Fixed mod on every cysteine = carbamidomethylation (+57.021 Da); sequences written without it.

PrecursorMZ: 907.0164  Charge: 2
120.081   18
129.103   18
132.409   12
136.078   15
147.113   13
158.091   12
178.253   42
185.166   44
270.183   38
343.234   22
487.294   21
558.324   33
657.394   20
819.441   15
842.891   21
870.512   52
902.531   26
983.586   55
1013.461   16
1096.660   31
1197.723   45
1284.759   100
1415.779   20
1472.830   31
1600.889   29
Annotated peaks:
ion	m/z
y(1)	147.113
y(3)	343.234
y(5)	487.294
y(6)	558.324
y(7)	657.394
y(9)	870.512
y(10)	983.586
y(11)	1096.660
y(12)	1197.723
y(13)	1284.759
y(14)	1415.779
y(15)	1472.830
y(17)	1600.889
b(3)	270.183
y(1)-18	129.103
a(2)	185.166
Peptide candidates:
#1 VLGAGMSTLLNVVAGSPVK | 99%
Elemental formula: C80H141N21O24S
Theoretical neutral mass: 1812.0179 Da
Error: +0.2 ppm
Intensity explained: 76%
Backbone bonds with an ion: 14 of 18
Protein match: Vacuolar protein sorting-associated protein 13 (vps-13a, Q94010)
Residues: 2155-2173
Observed mass: 1812.018 Da

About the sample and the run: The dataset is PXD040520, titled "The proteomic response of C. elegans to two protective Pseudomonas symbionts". Material from Caenorhabditis elegans was analysed. Sample details: material: whole body; genotype: wild type; treatment: Pseudomonas lurida MYb11; time: 12 h post L4 (young adult); medium: peptone-free medium plates. Proteins were subjected to digestion with trypsin. The instrument was Orbitrap Fusion Lumos, and the fragmentation method was HCD.